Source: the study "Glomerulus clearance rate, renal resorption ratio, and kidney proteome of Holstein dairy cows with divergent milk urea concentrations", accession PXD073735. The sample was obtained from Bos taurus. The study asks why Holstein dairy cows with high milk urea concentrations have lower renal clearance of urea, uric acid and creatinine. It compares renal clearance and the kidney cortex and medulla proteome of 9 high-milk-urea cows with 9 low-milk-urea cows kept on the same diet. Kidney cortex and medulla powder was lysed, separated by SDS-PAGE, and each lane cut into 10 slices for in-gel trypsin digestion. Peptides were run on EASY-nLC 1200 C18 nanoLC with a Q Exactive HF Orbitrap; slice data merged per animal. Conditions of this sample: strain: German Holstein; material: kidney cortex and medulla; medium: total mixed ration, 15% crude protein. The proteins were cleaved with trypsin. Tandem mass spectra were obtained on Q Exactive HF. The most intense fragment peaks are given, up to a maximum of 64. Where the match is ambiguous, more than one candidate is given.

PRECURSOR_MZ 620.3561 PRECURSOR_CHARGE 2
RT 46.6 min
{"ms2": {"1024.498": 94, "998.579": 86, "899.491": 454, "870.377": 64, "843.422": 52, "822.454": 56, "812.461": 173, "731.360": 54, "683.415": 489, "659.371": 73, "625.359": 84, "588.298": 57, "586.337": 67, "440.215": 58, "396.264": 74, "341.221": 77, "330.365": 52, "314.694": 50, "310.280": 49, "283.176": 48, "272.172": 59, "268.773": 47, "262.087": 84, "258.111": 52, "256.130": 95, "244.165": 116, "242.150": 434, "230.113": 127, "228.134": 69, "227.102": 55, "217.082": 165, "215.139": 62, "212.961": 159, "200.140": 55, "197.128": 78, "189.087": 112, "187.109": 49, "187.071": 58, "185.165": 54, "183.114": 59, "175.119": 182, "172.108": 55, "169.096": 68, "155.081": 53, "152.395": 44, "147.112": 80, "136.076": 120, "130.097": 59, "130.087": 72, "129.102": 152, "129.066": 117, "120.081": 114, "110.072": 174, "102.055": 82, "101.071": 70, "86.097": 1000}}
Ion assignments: 86.10: imm. L/I, 101.07: a(2)+, 102.06: imm. E, 129.07: b(2)+, 169.10: int PA, 175.12: y(1)+, 187.11: int VS, 189.09: int SE-CO, 200.14: int QV-CO, 217.08: int SE, 227.10: int EP, 228.13: int QV, 242.15: b(3)+, 341.22: b(4)+, 683.42: y(6)+, 812.46: y(7)+, 899.49: y(8)+, 998.58: y(9)+
Proposed sequence: GAIVSEPAIQVR (0.99)
Calculated monoisotopic mass: 1238.6983 Da
Precursor error: -0.5 ppm
Bonds covered: 6 of 11
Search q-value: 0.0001
From protein: Kinesin family member 13A (KIF13A, A0A3Q1M245)
Location: 723-734
Observed mass: 1238.698 Da
Order taken from the database: G1-A2, P7-V11